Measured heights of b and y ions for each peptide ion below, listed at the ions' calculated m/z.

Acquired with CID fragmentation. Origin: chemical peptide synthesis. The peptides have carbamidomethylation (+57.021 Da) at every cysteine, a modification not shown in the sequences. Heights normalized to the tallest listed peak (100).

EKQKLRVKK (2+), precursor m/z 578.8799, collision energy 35
258.145 ... 3.6 b2
374.276 ... 3.6 y3
386.203 ... 8.9 b3
441.780 ... 16.1 b7++
450.311 ... 8.9 y7++
505.827 ... 100.0 b8++
514.298 ... 89.3 b4
530.377 ... 25.0 y4
627.382 ... 3.6 b5
643.461 ... 16.1 y5
771.556 ... 14.3 y6
783.484 ... 3.6 b6
882.552 ... 12.5 b7
899.615 ... 14.3 y7
1010.647 ... 19.6 b8
1027.710 ... 3.6 y8

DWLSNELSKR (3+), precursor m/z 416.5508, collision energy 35
175.119 ... 1.0 y1
302.114 ... 19.0 b2
303.214 ... 3.0 y2
373.711 ... 2.0 y6++
390.246 ... 2.0 y3
473.769 ... 100.0 y8++
503.330 ... 2.0 y4
632.373 ... 2.0 y5

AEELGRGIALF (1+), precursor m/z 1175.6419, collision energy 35
443.214 ... 3.0 b4
500.235 ... 2.0 b5
656.336 ... 32.0 b6
676.414 ... 5.0 y6
713.358 ... 6.0 b7
733.436 ... 7.0 y7
826.442 ... 6.0 b8
846.520 ... 96.0 y8
897.479 ... 22.0 b9
975.562 ... 100.0 y9
1010.563 ... 59.0 b10
1104.605 ... 3.0 y10

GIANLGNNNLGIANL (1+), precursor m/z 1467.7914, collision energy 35
469.277 ... 3.8 b5
487.287 ... 1.9 y5
600.372 ... 5.7 y6
640.341 ... 5.7 b7
714.414 ... 9.4 y7
754.384 ... 15.1 b8
828.457 ... 11.3 y8
868.427 ... 26.4 b9
942.500 ... 9.4 y9
981.511 ... 71.7 b10
999.522 ... 34.0 y10
1038.533 ... 17.0 b11
1112.606 ... 35.8 y11
1151.617 ... 100.0 b12
1222.654 ... 69.8 b13
1226.649 ... 37.7 y12
1297.686 ... 43.4 y13
1336.697 ... 92.4 b14

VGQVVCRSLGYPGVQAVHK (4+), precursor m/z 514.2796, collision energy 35
157.097 ... 2.0 b2
284.172 ... 1.0 y2
285.156 ... 10.0 b3
383.240 ... 1.0 y3
384.224 ... 6.0 b4
400.216 ... 1.0 b7++
418.243 ... 33.0 y8++
454.277 ... 4.0 y4
471.265 ... 46.0 y13+++
483.293 ... 3.0 b5
500.274 ... 13.0 b9++
524.609 ... 11.0 y14+++
528.285 ... 12.0 y10++
528.785 ... 10.0 b10++
557.631 ... 69.0 y15+++
582.336 ... 5.0 y5
584.827 ... 2.0 y11++
590.654 ... 60.0 y16+++
610.316 ... 3.0 b11++
628.343 ... 10.0 y12++
633.340 ... 54.0 y17+++
636.668 ... 2.0 b18+++
643.323 ... 1.0 b6
652.348 ... 100.0 y18+++
687.353 ... 7.0 b13++
736.888 ... 3.0 b14++
738.426 ... 3.0 y7
786.409 ... 3.0 y14++
835.478 ... 11.0 y8
836.435 ... 8.0 b16++
885.970 ... 3.0 b17++

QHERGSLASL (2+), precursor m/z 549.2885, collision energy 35
219.134 ... 100.0 y2
266.125 ... 8.1 b2
290.171 ... 29.7 y3
403.255 ... 8.1 y4
404.707 ... 16.2 b7++
440.225 ... 83.8 b8++
483.741 ... 91.9 b9++
485.259 ... 18.9 y9++
490.287 ... 2.7 y5
695.322 ... 5.4 b6
703.410 ... 18.9 y7
808.406 ... 16.2 b7
832.452 ... 40.6 y8
879.443 ... 29.7 b8

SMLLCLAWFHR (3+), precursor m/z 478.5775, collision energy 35
219.080 ... 8.0 b2
312.178 ... 1.0 y2
323.166 ... 2.0 y4++
332.164 ... 4.0 b3
358.685 ... 3.0 y5++
415.227 ... 4.0 y6++
445.248 ... 3.0 b4
459.246 ... 2.0 y3
495.242 ... 15.0 y7++
551.784 ... 21.0 y8++
608.326 ... 100.0 y9++
645.326 ... 2.0 y4
673.847 ... 3.0 y10++
716.363 ... 1.0 y5

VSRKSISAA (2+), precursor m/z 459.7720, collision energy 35
161.092 ... 8.0 y2
187.108 ... 4.0 b2
248.124 ... 11.0 y3
279.672 ... 2.0 b5++
336.214 ... 9.0 b6++
343.209 ... 7.0 b3
361.208 ... 8.0 y4
366.722 ... 2.0 y7++
379.730 ... 29.0 b7++
410.238 ... 17.0 y8++
415.248 ... 100.0 b8++
448.240 ... 18.0 y5
471.304 ... 13.0 b4
558.336 ... 12.0 b5
576.335 ... 8.0 y6
671.420 ... 60.0 b6
732.436 ... 3.0 y7
758.452 ... 10.0 b7
819.468 ... 3.0 y8